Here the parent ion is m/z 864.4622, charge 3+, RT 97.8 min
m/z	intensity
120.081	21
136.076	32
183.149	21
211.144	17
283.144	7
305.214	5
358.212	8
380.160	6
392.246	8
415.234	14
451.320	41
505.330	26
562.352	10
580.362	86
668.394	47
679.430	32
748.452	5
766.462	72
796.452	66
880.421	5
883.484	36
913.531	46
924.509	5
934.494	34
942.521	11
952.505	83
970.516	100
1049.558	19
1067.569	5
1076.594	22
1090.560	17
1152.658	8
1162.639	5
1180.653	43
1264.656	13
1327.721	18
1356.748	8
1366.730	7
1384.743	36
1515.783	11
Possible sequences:
* [TMTpro]-SLYQSSPLFGMYFSVEK[TMTpro] - 60%
* [TMTpro]-SIYQSSPLFGMYFSVEK[TMTpro] - 40%
Observed mass: 2590.365 Da
Annotated peaks (first sequence): F immonium 120.08, Y immonium 136.08, internal-PL-CO 183.15, internal-PL 211.14, intact tag 305.21, internal-PLF 358.21, b1 392.25, internal-PLFG 415.23, y1 451.32, b2 505.33, y2-H2O 562.35, y2 580.36, b3 668.39, y3 679.43, y4-H2O 748.45, y4 766.46, b4 796.45, b5 883.48, y5 913.53, a6 942.52, b6-H2O 952.51, b6 970.52, b7-H2O 1049.56, b7 1067.57, y6 1076.59, a8 1152.66, b8-H2O 1162.64, b8 1180.65, y8 1264.66, b9 1327.72, a10 1356.75, b10-H2O 1366.73, b10 1384.74, b11 1515.78

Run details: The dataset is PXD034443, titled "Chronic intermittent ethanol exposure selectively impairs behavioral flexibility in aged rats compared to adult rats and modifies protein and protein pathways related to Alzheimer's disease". Origin (species): Rattus norvegicus. Recorded for this sample: material: hippocampus; time: young adult (8 weeks old at start); tmt mix: ethanol gavage and water gavage rats; fraction: 19. Digestion enzyme: trypsin. Instrument: Q Exactive HF.